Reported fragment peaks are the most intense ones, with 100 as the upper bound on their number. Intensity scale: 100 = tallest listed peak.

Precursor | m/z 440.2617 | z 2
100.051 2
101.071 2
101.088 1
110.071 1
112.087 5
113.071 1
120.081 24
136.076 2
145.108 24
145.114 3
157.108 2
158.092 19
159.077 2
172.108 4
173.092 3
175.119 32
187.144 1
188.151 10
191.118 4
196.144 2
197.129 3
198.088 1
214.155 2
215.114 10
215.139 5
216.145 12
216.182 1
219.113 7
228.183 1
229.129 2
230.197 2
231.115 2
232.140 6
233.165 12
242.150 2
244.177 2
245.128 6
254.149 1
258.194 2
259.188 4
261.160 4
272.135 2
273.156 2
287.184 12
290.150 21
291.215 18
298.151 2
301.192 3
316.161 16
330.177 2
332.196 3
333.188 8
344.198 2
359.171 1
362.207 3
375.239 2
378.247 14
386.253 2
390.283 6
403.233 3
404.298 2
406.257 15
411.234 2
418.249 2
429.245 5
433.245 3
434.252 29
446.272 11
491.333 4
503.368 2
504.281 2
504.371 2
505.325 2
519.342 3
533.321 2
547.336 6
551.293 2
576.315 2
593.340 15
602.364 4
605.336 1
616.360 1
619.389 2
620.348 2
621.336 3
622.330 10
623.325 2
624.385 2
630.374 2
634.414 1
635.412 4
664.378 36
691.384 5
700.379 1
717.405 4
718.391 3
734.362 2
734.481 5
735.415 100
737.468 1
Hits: {"(+144.10)-AAFLTGR": "99%"}
PTMs: an iTRAQ 4-plex tag on the N-terminus; Elemental formula: C37[13C]3H66N11[15N]O10; Calculated mass: 878.5096 Da; Mass error: -0.8 ppm; Explained intensity: 54%; Bonds covered: 6 of 6; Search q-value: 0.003; Taxon: Mus musculus; Measured neutral mass: 878.509 Da; Residues the ladder does not order: none
Ions assigned: 664.378: y6, 175.119: y1, 434.252: b3, 145.108: cleaved tag, 120.081: imm(F), 158.092: y1-NH3, 316.161: y3-NH3, 593.340: y5, 406.257: a3, 287.184: b2, 233.165: int FL-CO, 216.145: b1, 446.272: y4, 215.114: y2-NH3, 188.151: a1, 333.188: y3, 219.113: int AF, 547.336: b4, 232.140: y2, 429.245: y4-NH3, 112.087: imm(R-NH3), 215.139: int LT, 261.160: int FL, 259.188: a2, 191.118: int AF-CO, 197.129: int LT-H2O, 519.342: a4, 332.196: int AFL, 362.207: int FLT, 433.245: int AFLT, 344.198: int FLT-H2O, 159.077: int TG, 157.108: y1-H2O, 576.315: y5-NH3, 630.374: b5-H2O, 187.144: int LT-CO

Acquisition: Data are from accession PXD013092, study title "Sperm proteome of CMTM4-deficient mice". Species: Mus musculus. Conditions of this sample: material: sperm; itraq mix: Cmtm4 knockout and wild type. Enzyme: trypsin. MS instrument: Q Exactive.